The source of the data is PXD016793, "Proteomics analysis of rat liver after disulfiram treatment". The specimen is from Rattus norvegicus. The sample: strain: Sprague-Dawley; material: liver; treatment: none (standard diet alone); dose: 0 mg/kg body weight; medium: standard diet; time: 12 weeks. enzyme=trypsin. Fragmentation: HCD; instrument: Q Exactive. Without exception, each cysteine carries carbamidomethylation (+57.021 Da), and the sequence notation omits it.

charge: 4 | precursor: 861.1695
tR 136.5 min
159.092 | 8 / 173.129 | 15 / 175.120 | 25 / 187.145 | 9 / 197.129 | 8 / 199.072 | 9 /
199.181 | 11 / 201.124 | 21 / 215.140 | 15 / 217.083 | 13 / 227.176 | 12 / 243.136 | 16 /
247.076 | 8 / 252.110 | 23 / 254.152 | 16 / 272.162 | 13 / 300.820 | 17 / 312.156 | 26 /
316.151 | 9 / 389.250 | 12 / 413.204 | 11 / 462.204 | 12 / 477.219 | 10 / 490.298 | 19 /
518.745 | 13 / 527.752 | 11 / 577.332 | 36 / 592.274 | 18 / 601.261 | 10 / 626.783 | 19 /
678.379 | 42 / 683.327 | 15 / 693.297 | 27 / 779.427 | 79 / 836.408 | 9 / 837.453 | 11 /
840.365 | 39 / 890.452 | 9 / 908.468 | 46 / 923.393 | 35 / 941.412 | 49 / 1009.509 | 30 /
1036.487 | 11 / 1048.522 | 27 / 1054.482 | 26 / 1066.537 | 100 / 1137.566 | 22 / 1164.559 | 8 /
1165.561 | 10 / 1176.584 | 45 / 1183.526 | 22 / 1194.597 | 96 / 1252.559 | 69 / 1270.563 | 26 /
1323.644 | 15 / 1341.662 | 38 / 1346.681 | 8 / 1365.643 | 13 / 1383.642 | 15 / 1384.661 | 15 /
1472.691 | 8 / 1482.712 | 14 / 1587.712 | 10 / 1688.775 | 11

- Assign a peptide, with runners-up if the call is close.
  HNPQSEFTLESLVATVTDMFGAGTETTSTTLR 99%

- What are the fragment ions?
  175.12 → y1
389.25 → y3
490.30 → y4
577.33 → y5
678.38 → y6
779.43 → y7
908.47 → y8
1009.51 → y9
1066.54 → y10
1137.57 → y11
1194.60 → y12
1341.66 → y13
1472.69 → y14
1587.71 → y15
1688.78 → y16
252.11 → b2
477.22 → b4
693.30 → b6
840.37 → b7
941.41 → b8
1054.48 → b9
527.75 → b9++
1183.53 → b10
592.27 → b10++
1270.56 → b11
1383.64 → b12
1482.71 → b13
890.45 → y8-H2O
1048.52 → y10-H2O
1176.58 → y12-H2O
1323.64 → y13-H2O
923.39 → b8-H2O
462.20 → b8-H2O++
1036.49 → b9-H2O
518.75 → b9-H2O++
1252.56 → b11-H2O
626.78 → b11-H2O++
1365.64 → b12-H2O
683.33 → b12-H2O++
173.13 → internal SL-CO
187.15 → internal TL-CO
197.13 → internal TL-H2O
199.07 → internal SE-H2O
201.12 → internal SL
215.14 → internal TL
217.08 → internal SE
243.14 → internal LE
247.08 → internal DM
254.15 → internal VAT-H2O
272.16 → internal VAT
316.15 → internal VTD

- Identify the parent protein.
  Cytochrome P450 2C11 (Cyp2c11, P08683), residues 276 to 307.